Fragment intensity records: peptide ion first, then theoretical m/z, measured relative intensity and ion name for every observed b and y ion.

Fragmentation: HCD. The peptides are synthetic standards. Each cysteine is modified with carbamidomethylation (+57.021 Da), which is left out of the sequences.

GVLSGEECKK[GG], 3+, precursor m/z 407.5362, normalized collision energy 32
[157.097] 0.660 b2, [261.156] 0.030 y1, [270.181] 0.110 b3, [275.144] 0.020 y3²⁺, [339.666] 0.030 y4²⁺,
[389.251] 0.560 y2, [404.187] 0.310 y5²⁺, [432.698] 0.130 y6²⁺, [476.214] 0.240 y7²⁺, [549.281] 0.760 y3,
[678.324] 0.820 y4, [807.367] 0.500 y5, [864.388] 0.880 y6, [951.420] 1.000 y7

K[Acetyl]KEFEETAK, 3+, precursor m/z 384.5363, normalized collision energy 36
[147.113] 1.000 y1, [218.150] 0.570 y2, [299.208] 0.420 b2, [319.198] 0.360 y3, [428.250] 0.310 b3,
[448.240] 0.210 y4, [577.283] 0.070 y5

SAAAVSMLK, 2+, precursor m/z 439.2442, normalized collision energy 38
[147.113] 0.571 y1, [159.076] 1.000 b2, [230.114] 0.303 b3, [260.197] 0.447 y2, [301.151] 0.054 b4,
[391.237] 0.179 y3, [478.269] 0.482 y4, [577.338] 0.232 y5, [648.375] 0.214 y6, [719.412] 0.214 y7

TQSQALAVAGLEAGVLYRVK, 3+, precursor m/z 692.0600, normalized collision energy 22
[230.114] 0.500 b2, [317.146] 0.038 b3, [445.204] 0.019 b4, [516.241] 0.038 b5, [638.375] 0.038 y12²⁺,
[687.909] 0.058 y13²⁺, [723.427] 0.096 y14²⁺, [779.969] 0.115 y15²⁺, [815.488] 0.154 y16²⁺, [879.517] 0.115 y17²⁺,
[914.999] 0.019 b18²⁺, [923.033] 1.000 y18²⁺

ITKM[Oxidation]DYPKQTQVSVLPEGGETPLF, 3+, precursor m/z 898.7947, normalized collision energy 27
[166.086] 0.090 y1, [215.139] 0.030 b2, [279.170] 0.100 y2, [376.223] 1.000 y3, [477.271] 0.130 y4,
[605.296] 0.070 b5, [675.840] 0.030 b11²⁺, [720.356] 0.030 y7, [725.374] 0.090 b12²⁺, [768.360] 0.150 b6,
[768.890] 0.080 b13²⁺, [818.424] 0.260 b14²⁺, [874.966] 0.420 b15²⁺, [946.452] 0.260 y9, [988.014] 0.070 b17²⁺,
[1045.035] 0.070 b19²⁺, [1045.544] 0.040 y19²⁺, [1059.536] 0.080 y10, [1109.557] 0.140 b20²⁺, [1158.604] 0.030 y11,
[1160.080] 0.390 b21²⁺, [1265.149] 0.030 b23²⁺, [1748.925] 0.100 b15

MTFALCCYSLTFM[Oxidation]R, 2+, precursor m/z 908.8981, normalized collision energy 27
[175.119] 0.190 y1, [233.095] 0.240 b2, [322.154] 0.140 y2, [380.164] 0.270 b3, [451.201] 0.540 b4,
[469.223] 0.310 y3, [564.285] 0.220 b5, [570.270] 0.540 y4, [627.259] 0.080 y9²⁺, [683.354] 0.280 y5,
[683.801] 0.110 y10²⁺, [770.387] 0.510 y6, [792.854] 0.140 y12²⁺, [933.450] 0.400 y7, [1093.480] 0.600 y8,
[1253.511] 1.000 y9, [1366.595] 0.480 y10, [1437.632] 0.330 y11

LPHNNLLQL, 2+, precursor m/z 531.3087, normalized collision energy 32
[132.102] 0.350 y1, [260.160] 0.240 y2, [288.648] 0.130 b5²⁺, [345.190] 0.150 b6²⁺, [348.203] 0.070 b3,
[373.245] 0.030 y3, [462.246] 0.030 b4, [465.761] 0.030 b8²⁺, [576.289] 0.620 b5, [689.373] 1.000 b6,
[802.457] 0.440 b7, [930.516] 0.100 b8

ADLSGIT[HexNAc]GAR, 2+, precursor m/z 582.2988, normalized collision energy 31
[175.119] 0.150 y1, [187.071] 0.220 b2, [246.156] 0.010 y2, [300.155] 0.190 b3, [303.178] 0.140 y3,
[387.187] 0.170 b4, [444.209] 0.090 b5, [557.293] 0.090 b6, [607.305] 0.160 y4, [720.389] 0.110 y5,
[777.410] 0.600 y6, [864.442] 1.000 y7, [977.526] 0.180 y8, [1092.553] 0.010 y9

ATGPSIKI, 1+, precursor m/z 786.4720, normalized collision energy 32
[230.114] 0.043 b3, [260.197] 1.000 y2, [327.166] 0.087 b4, [373.281] 0.275 y3, [414.198] 0.275 b5,
[527.282] 0.536 b6, [557.366] 0.478 y5, [614.387] 0.898 y6, [655.377] 0.203 b7, [715.435] 0.232 y7